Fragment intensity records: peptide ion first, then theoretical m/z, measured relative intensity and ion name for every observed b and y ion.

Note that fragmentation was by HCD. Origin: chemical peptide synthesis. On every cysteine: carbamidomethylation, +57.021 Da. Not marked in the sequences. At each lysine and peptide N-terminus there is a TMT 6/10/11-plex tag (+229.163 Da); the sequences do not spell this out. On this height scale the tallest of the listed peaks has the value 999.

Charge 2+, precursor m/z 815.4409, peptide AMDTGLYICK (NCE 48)
301.207, 969 <b1>
376.276, 320 <y1>
432.248, 310 <b2>
536.306, 400 <y2>
547.275, 999 <b3>
648.322, 240 <b4>
649.390, 90 <y3>
705.344, 769 <b5>
812.454, 80 <y4>
818.428, 330 <b6>
981.491, 90 <b7>

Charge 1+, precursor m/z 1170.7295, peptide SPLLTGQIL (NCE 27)
317.202, 310 <b1>
527.339, 360 <b3>
531.314, 30 <y5>
640.423, 679 <b4>
644.398, 30 <y6>
741.471, 579 <b5>
798.492, 230 <b6>
854.535, 549 <y8>
926.551, 829 <b7>
1039.635, 999 <b8>

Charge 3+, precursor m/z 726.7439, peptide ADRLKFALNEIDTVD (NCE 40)
134.045, 77 <y1>
233.113, 423 <y2>
301.207, 154 <b1>
416.234, 423 <b2>
521.842, 115 <b5++>
595.377, 154 <b6++>
630.895, 461 <b7++>
687.437, 269 <b8++>
744.459, 846 <b9++>
808.980, 999 <b10++>
865.522, 115 <b11++>
923.035, 615 <b12++>

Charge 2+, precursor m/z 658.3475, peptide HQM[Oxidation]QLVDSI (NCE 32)
132.102, 20 <y1>
219.134, 90 <y2>
334.161, 20 <y3>
367.229, 70 <b1>
385.694, 999 <b4++>
433.229, 20 <y4>
442.237, 639 <b5++>
491.771, 100 <b6++>
495.288, 50 <b2>
549.284, 180 <b7++>
592.800, 30 <b8++>
642.323, 50 <b3>
770.382, 60 <b4>
883.466, 60 <b5>
982.534, 40 <b6>
1097.561, 20 <b7>

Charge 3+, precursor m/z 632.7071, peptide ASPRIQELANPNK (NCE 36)
294.189, 290 <y3++>
301.207, 170 <b1>
321.200, 140 <b4++>
351.211, 40 <y4++>
376.276, 440 <y1>
377.742, 40 <b5++>
388.239, 150 <b2>
441.772, 60 <b6++>
490.319, 190 <y2>
506.293, 330 <b7++>
562.835, 210 <b8++>
587.371, 999 <y3>
598.353, 280 <b9++>
628.364, 40 <y9++>
641.393, 150 <b4>
655.375, 649 <b10++>
701.414, 300 <y4>
703.901, 90 <b11++>
754.941, 90 <y11++>
760.923, 120 <b12++>
772.451, 210 <y5>
798.457, 120 <y12++>
885.536, 150 <y6>
1011.578, 90 <b7>
1014.578, 40 <y7>
1124.662, 50 <b8>
1142.637, 40 <y8>
1195.700, 130 <b9>
1255.721, 30 <y9>
1309.743, 260 <b10>
1520.838, 20 <b12>

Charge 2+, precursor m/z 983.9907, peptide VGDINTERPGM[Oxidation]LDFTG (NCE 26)
329.239, 210 <b1>
386.260, 50 <b2>
501.287, 809 <b3>
557.806, 40 <b8++>
614.371, 80 <b4>
708.361, 20 <b11++>
728.414, 50 <b5>
764.903, 60 <b12++>
822.417, 999 <b13++>
829.462, 30 <b6>
853.376, 120 <y8>
895.951, 130 <b14++>
946.475, 170 <b15++>
958.504, 150 <b7>
1009.477, 70 <y9>
1114.605, 80 <b8>
1138.520, 20 <y10>
1239.567, 20 <y11>
1353.610, 30 <y12>
1466.694, 190 <y13>
1638.743, 40 <y15>

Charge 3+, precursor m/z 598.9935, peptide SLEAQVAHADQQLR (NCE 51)
175.119, 200 <y1>
288.203, 40 <y2>
317.202, 360 <b1>
416.262, 20 <y3>
430.286, 380 <b2>
544.320, 200 <y4>
559.329, 999 <b3>
630.366, 370 <b4>
659.347, 50 <y5>
758.425, 230 <b5>
857.493, 30 <b6>
867.443, 30 <y7>
928.530, 20 <b7>
938.480, 20 <y8>

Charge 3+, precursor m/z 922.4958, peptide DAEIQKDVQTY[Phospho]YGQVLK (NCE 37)
345.197, 320 <b1>
376.276, 609 <y1>
416.234, 110 <b2>
489.360, 440 <y2>
545.277, 330 <b3>
572.342, 120 <b6++>
588.428, 200 <y3>
629.856, 999 <b7++>
658.361, 140 <b4>
679.390, 220 <b8++>
716.487, 80 <y4>
743.419, 360 <b9++>
773.508, 260 <y5>
786.419, 120 <b5>
793.943, 120 <b10++>
915.458, 80 <b11++>
936.572, 190 <y6>
990.534, 30 <y12++>
996.990, 60 <b12++>
1025.500, 50 <b13++>
1089.530, 110 <b14++>
1139.064, 40 <b15++>
1179.601, 60 <y7>
1211.145, 50 <y16++>
1258.704, 80 <b7>
1280.649, 80 <y8>
1357.773, 40 <b8>
1485.831, 30 <b9>
1507.776, 60 <y10>
1622.803, 30 <y11>

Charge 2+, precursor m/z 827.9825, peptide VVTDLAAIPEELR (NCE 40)
175.119, 669 <y1>
288.203, 759 <y2>
329.239, 999 <b1>
417.246, 220 <y3>
428.307, 330 <b2>
529.355, 80 <b3>
546.288, 10 <y4>
643.341, 260 <y5>
644.382, 559 <b4>
756.425, 60 <y6>
757.466, 210 <b5>
827.462, 70 <y7>
828.503, 400 <b6>
898.499, 90 <y8>
899.540, 280 <b7>
1011.583, 320 <y9>
1126.610, 40 <y10>
1227.658, 60 <y11>
1326.726, 50 <y12>

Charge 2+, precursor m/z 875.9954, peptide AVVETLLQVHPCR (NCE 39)
175.119, 470 <y1>
301.207, 999 <b1>
400.276, 839 <b2>
432.202, 539 <y3>
499.344, 390 <b3>
569.261, 260 <y4>
628.387, 340 <b4>
668.330, 100 <y5>
729.434, 410 <b5>
796.388, 60 <y6>
842.518, 410 <b6>
909.472, 140 <y7>
955.603, 290 <b7>
1022.556, 120 <y8>
1083.661, 210 <b8>
1123.604, 180 <y9>
1182.729, 80 <b9>
1252.647, 160 <y10>
1351.715, 220 <y11>
1450.783, 80 <y12>

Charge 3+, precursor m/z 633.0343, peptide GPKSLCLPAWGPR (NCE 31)
175.119, 190 <y1>
272.172, 50 <y2>
287.192, 120 <b1>
329.193, 80 <y3>
342.185, 80 <y6++>
371.255, 80 <b3++>
414.771, 220 <b4++>
471.313, 330 <b5++>
515.273, 80 <y4>
551.328, 729 <b6++>
586.310, 80 <y5>
607.870, 999 <b7++>
656.397, 80 <b8++>
683.362, 729 <y6>
691.915, 779 <b9++>
784.955, 260 <b10++>
796.446, 210 <y7>
805.956, 330 <y12++>
813.466, 480 <b11++>
861.992, 160 <b12++>
956.477, 300 <y8>
1069.561, 100 <y9>
1214.733, 80 <b7>